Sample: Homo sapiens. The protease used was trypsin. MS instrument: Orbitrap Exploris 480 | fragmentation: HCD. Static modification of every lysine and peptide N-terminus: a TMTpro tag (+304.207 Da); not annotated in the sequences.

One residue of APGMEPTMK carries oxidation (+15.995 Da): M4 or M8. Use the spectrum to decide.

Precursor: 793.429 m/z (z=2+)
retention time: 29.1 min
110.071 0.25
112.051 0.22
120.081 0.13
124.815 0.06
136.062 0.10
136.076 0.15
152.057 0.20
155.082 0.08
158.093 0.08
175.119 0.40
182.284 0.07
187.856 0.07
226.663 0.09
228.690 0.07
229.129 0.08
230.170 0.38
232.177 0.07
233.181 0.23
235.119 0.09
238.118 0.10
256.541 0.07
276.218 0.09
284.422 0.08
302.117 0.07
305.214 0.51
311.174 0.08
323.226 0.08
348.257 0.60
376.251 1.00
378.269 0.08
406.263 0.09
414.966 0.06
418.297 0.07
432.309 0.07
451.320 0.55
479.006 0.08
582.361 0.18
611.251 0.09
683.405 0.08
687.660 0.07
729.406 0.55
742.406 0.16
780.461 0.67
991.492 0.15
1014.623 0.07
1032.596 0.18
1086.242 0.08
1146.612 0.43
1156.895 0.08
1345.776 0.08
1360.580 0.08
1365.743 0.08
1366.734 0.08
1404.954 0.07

The site turns out to be M4: APGM[Oxidation]EPTMK. Supporting ion data: y2 at 582.361, y3 at 683.405 and y4 at 780.461. Fit: M4, not M8.

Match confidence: 99%
Peak labels:
451.320,y1
582.361,y2
683.405,y3
780.461,y4
376.251,b1
1146.612,y8-CH4SO
742.406,b5-CH4SO
348.257,a1
302.117,int(PGM[Oxidation])
305.214,tag ion